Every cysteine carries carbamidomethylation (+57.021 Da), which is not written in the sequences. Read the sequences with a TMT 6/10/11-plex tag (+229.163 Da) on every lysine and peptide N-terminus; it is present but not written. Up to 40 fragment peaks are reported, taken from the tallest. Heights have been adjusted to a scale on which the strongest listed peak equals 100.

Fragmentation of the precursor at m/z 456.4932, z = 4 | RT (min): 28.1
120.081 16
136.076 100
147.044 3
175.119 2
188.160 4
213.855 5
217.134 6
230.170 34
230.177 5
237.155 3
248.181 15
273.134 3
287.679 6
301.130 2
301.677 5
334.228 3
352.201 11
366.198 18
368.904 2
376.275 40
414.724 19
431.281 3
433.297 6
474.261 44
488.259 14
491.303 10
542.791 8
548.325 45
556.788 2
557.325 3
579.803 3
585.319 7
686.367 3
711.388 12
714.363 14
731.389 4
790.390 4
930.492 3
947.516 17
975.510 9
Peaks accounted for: immonium F 120.08, immonium Y 136.08, whole tag 230.17, b2(2+) 237.16, internal HY-CO 273.13, internal HY 301.13, b3(2+) 301.68, b4(2+) 366.20, y1 376.28, b5(2+) 414.72, b6(2+) 488.26, y2 491.30, y3 548.33, b7(2+) 556.79, b3-NH3 585.32, y4 711.39, b4-NH3 714.36, b4 731.39, a6 947.52, b6 975.51
What it could be:
1) SREEPFHYGN[Deamidated]K (secure)
Modified residues: deamidation on N10; Precursor error: +1.2 ppm; Bonds covered: 9 of 10; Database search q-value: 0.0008; Taxon: Mus musculus; Observed mass: 1821.944 Da; Residues the ladder does not order: S1-R2

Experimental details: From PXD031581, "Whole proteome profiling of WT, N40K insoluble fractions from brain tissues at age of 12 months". This one is from Mus musculus. Sample details: run type: fraction series; material: hippocampus; time: 12 months of age; extract: RIPA-insoluble fraction (8 M urea, 2% SDS); tmt mix: wild type and N40K transgenic; fraction: 33. Digestion: trypsin. Instrument: Q Exactive HF, HCD.